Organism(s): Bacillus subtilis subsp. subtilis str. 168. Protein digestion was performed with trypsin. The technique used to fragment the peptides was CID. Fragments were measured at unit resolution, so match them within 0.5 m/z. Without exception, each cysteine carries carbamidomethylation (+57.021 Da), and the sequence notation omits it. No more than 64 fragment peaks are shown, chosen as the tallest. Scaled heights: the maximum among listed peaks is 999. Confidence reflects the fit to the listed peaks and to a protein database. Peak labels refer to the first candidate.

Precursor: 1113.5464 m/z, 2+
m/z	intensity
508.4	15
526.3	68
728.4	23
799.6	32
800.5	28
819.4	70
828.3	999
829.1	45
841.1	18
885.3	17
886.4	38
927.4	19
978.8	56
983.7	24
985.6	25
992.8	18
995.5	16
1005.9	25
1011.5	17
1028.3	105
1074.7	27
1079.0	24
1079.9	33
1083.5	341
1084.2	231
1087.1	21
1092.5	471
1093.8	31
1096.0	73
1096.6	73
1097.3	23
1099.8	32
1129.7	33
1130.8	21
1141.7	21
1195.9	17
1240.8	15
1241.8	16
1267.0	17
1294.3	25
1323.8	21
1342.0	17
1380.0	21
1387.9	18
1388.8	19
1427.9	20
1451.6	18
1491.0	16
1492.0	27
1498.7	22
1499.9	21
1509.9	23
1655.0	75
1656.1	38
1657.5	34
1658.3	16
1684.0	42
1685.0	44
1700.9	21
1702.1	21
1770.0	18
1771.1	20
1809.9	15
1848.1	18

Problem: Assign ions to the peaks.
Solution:
ion	m/z
y4	526.3
y6	728.4
y8	886.4
y9	985.6
y10	1141.7
y15	1655.0
y15++	828.3
y17++	978.8
y18++	1028.3
b10	1241.8
b12	1427.9
b13	1498.7
b15	1700.9
b11-NH3	1323.8
b15-NH3	1684.0
b13 13C	1499.9
y15 13C	1656.1
b15-NH3 13C	1685.0

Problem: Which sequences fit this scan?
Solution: (+43.01)-QVWDGPLFVRVSASDYTDK [0.85]